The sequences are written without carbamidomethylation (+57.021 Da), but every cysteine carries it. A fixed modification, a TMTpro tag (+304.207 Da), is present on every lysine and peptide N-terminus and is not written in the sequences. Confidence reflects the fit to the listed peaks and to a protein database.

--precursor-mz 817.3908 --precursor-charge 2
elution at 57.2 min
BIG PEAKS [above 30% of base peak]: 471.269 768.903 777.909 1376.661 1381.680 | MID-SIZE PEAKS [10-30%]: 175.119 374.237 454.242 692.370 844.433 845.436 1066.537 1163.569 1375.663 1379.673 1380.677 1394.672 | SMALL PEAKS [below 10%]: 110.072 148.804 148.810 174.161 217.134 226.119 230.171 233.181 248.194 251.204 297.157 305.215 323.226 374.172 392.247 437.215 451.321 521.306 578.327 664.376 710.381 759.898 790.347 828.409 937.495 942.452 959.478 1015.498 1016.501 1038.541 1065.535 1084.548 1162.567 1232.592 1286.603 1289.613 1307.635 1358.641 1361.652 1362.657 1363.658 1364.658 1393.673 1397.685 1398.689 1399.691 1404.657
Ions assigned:
- 175.119: y1
- 305.215: intact tag
- 454.242: y4-NH3
- 471.269: y4
- 521.306: b2-H3PO4
- 578.327: b3-H3PO4
- 692.370: b4-H3PO4
- 790.347: b4
- 844.433: y7
- 1015.498: y9
- 1065.535: b7-H3PO4
- 1162.567: y10
Peptide call: S[Phospho]FGNPFEPQAR
Estimated probability: 99%
Runners-up: -
Mods: phosphorylation on S1
Precursor error: +3.0 ppm
Matched intensity: 18%
Bond coverage: 5 of 10
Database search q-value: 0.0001
Protein: Calcium/calmodulin-dependent protein kinase kinase 1 (Camkk1, Q8VBY2)
Measured neutral mass: 1632.767 Da
Residues whose order the peaks leave open: G3-N4, P5-E7, P8-A10

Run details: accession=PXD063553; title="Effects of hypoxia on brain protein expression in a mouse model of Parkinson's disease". The sample derives from Mus musculus. Sample conditions: strain: C57BL/6J; material: substantia nigra; extract: phosphopeptide enrichment (Fe-NTA); method: TMTpro multiplex, Orbitrap LC-MS/MS; mixed conditions: alpha-synuclein monomer or preformed fibril injection, normoxia (21% oxygen) or hypoxia (11% oxygen). The peptides come from proteins digested with trypsin. Dissociation method: HCD.